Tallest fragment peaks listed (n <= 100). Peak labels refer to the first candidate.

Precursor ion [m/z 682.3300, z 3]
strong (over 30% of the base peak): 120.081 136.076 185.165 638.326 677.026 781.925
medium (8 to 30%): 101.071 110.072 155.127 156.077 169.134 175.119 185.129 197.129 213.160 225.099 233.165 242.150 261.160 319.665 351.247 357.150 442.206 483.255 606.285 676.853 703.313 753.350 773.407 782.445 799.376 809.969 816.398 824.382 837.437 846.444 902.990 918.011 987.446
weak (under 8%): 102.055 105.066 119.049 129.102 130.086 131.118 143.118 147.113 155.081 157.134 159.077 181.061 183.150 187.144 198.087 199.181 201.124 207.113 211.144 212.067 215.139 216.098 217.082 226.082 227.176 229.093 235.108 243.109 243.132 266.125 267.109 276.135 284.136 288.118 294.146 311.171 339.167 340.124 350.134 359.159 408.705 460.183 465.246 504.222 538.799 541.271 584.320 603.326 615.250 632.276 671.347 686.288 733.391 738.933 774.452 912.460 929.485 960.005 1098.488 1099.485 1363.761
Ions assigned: 156.077 y1 +H; 284.136 y2 +Q; 442.206 y4 +SA; 541.271 y5 +V; 638.326 y6 +P; 319.665 y6^2; 753.350 y7 +D; 824.382 y8 +A; 987.446 y9 +Y; 229.093 b2 +NN; 357.150 b3 +Q; 504.222 b4 +F; 632.276 b5 +Q; 703.313 b6 +A; 816.398 b7 +L; 929.485 b8 +L; 266.125 y2-H2O; 267.109 y2-NH3; 1098.488 y10-H2O; 1099.485 y10-NH3; 606.285 y11-H2O^2; 212.067 b2-NH3; 340.124 b3-NH3; 615.250 b5-NH3; 686.288 b6-NH3; 799.376 b7-NH3; 912.460 b8-NH3; 350.134 int(YAD); 483.255 int(PVSAQ); 101.071 imm Q; 110.072 imm H; 120.081 imm F; 136.076 imm Y
Candidate: NNQFQALLQ[Deamidated]YADPVSAQH
Match confidence: 0.65
Other possibilities: NNQFQALLQYADPVSAQH as its M+1 isotope, probability 0.35
Protein match: Polypyrimidine tract-binding protein 1 (PTBP1, P26599) | Taxon: Homo sapiens | Measured neutral mass: 2043.968 Da

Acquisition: Taxon: Homo sapiens. Sample details: material: prostate tissue, FFPE radical prostatectomy; method: Super-SILAC spike-in standard, Q Exactive; extract: whole cell protein extract, FASP digest, SAX fractionation. Note that fragmentation was by HCD.